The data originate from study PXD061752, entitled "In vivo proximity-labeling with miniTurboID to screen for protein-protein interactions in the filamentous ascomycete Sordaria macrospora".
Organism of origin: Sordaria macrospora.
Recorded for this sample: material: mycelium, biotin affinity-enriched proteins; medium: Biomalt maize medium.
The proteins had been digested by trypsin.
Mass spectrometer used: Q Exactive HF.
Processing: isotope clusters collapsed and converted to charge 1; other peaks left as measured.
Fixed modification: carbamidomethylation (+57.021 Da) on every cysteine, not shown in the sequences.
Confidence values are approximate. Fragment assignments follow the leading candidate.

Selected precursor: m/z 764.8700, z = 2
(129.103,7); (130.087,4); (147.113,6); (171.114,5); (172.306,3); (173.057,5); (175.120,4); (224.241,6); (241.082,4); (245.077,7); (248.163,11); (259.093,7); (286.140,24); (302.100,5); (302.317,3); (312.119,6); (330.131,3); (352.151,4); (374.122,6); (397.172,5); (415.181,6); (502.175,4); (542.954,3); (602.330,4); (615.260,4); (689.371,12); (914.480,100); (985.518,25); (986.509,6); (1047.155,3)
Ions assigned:
mz,ion
129.103,y1-18
130.087,y1-17
147.113,y1
171.114,b2
173.057,GD internal
241.082,EE-18 internal
245.077,DE internal
248.163,y2
259.093,EE internal
286.140,b3
302.100,GDE internal
312.119,EEA-18 internal
330.131,EEA internal
374.122,DEE internal
397.172,b4-18
415.181,b4
602.330,y3
615.260,b6
689.371,y4
914.480,y6
985.518,y7
Likeliest peptide: LGDEEAPQSK[+226.0776]TK
Confidence in the match: good
Mods: biotinylation on K10; Calculated monoisotopic mass: 1527.7239 Da; Precursor mass error: +1.0 ppm; Explained intensity: 87%; Bond coverage: 9 of 11; Source protein: Metal resistance protein YCF1 (SMACR_01966, A0A8S8ZFP1); Residues: 954-965; Species: Sordaria macrospora; Precursor neutral mass: 1527.725 Da; Order not fixed by the main ion series: L1-G2, P7-Q8